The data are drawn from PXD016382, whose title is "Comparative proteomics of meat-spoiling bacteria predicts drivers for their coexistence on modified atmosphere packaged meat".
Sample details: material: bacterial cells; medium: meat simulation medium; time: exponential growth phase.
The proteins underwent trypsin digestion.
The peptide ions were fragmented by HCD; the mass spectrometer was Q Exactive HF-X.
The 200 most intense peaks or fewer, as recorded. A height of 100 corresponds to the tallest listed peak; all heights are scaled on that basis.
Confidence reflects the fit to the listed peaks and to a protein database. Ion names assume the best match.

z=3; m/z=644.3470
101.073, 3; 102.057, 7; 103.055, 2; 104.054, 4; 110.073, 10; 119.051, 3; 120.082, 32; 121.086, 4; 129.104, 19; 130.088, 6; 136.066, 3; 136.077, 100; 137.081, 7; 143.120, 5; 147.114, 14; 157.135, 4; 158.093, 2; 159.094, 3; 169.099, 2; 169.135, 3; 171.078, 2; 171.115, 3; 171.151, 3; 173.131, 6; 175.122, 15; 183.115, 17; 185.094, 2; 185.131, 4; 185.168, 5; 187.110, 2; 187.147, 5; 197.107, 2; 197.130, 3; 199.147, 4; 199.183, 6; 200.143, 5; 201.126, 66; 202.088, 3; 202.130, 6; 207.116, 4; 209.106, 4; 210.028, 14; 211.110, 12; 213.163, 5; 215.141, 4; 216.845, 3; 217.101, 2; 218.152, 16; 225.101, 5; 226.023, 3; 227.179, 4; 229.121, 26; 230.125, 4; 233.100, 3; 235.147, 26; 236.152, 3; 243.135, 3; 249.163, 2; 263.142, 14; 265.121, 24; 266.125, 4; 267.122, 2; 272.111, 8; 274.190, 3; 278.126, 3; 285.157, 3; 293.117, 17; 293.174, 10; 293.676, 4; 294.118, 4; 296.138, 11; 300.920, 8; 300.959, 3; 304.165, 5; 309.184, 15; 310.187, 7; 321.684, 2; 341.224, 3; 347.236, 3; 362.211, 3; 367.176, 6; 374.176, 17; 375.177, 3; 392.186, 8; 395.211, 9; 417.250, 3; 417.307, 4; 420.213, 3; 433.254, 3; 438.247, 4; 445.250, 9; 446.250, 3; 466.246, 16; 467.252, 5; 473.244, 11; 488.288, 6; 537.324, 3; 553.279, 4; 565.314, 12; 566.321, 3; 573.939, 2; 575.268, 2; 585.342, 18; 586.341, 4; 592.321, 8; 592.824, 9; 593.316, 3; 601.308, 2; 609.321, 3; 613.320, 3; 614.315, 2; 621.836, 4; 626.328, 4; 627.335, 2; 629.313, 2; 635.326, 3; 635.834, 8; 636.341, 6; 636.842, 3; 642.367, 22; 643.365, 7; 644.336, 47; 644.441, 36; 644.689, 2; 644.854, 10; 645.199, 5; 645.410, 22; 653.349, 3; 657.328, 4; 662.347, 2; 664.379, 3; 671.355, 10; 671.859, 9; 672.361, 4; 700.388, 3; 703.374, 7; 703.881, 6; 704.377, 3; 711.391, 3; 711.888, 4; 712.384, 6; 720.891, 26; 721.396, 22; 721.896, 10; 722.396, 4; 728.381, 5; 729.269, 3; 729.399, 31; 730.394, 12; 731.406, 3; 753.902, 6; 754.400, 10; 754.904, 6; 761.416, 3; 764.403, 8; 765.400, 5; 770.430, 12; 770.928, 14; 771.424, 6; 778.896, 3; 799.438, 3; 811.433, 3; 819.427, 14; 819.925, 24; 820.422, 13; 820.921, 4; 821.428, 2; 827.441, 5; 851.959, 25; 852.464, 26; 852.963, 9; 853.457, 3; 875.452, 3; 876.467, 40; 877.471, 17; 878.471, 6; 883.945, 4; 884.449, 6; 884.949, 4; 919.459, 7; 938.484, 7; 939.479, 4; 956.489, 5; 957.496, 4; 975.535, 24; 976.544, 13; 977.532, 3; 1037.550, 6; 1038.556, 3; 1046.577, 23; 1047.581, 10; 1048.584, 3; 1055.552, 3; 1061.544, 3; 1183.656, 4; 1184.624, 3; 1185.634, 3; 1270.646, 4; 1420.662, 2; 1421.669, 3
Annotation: {"102.057": "a1", "110.073": "imm(H)", "120.082": "imm(F)", "121.086": "imm(F) iso1", "136.077": "imm(Y)", "137.081": "imm(Y) iso1", "143.120": "internal-VA-CO", "157.135": "internal-AI-CO", "158.093": "y1-NH3", "169.099": "internal-PA", "171.115": "internal-VA", "171.151": "internal-VV-CO", "175.122": "y1", "185.131": "internal-AI", "197.107": "internal-SH-CO", "199.147": "internal-VV", "201.126": "a2", "202.130": "a2 iso1", "209.106": "internal-HA", "211.110": "b2-H2O", "215.141": "internal-IE-CO", "225.101": "internal-SH", "229.121": "b2", "230.125": "b2 iso1", "235.147": "internal-VY-CO", "236.152": "internal-VY-CO iso1", "243.135": "internal-IE", "263.142": "internal-VY", "278.126": "internal-ASH-H2O", "293.174": "y5++", "293.676": "y5++ iso1", "296.138": "internal-ASH", "304.165": "y2", "321.684": "y6++", "362.211": "internal-VYV", "367.176": "internal-ASHA", "374.176": "b3-H2O", "375.177": "b3-H2O iso1", "392.186": "b3", "395.211": "internal-VASH", "417.250": "y3", "473.244": "b4-H2O", "488.288": "y4", "585.342": "y5", "586.341": "y5 iso1", "592.321": "y11++", "592.824": "y11++ iso1", "635.834": "y12++", "636.341": "y12++ iso1", "636.842": "y12++ iso2", "642.367": "y6", "643.365": "y6 iso1", "662.347": "y13-H2O++", "671.355": "y13++", "671.859": "y13++ iso1", "672.361": "y13++ iso2", "711.391": "y7-H2O", "711.888": "y14-H2O++", "712.384": "y14-NH3++", "720.891": "y14++", "721.396": "y14++ iso1", "721.896": "y14++ iso2", "722.396": "y14++ iso3", "729.399": "y7", "761.416": "y15-H2O++", "770.430": "y15++", "770.928": "y15++ iso1", "771.424": "y15++ iso2", "851.959": "y16++", "852.464": "y16++ iso1", "852.963": "y16++ iso2", "853.457": "y16++ iso3", "876.467": "y8", "877.471": "y8 iso1", "878.471": "y8 iso2", "938.484": "b9-H2O", "939.479": "b9-H2O iso1", "956.489": "b9", "957.496": "b9 iso1", "975.535": "y9", "976.544": "y9 iso1", "1037.550": "b10-H2O", "1038.556": "b10-H2O iso1", "1046.577": "y10", "1047.581": "y10 iso1", "1048.584": "y10 iso2", "1055.552": "b10", "1184.624": "b11-H2O", "1185.634": "b11-H2O iso1"}
Top candidate: EVYVVASHAVFSGPAIER
Posterior probability: 99%
Molecular formula: C88H135N23O26
Monoisotopic mass: 1929.9949 Da
Precursor mass error: +12.6 ppm
Bonds covered: 16 of 17
Order not fixed by the main ion series: E1-V2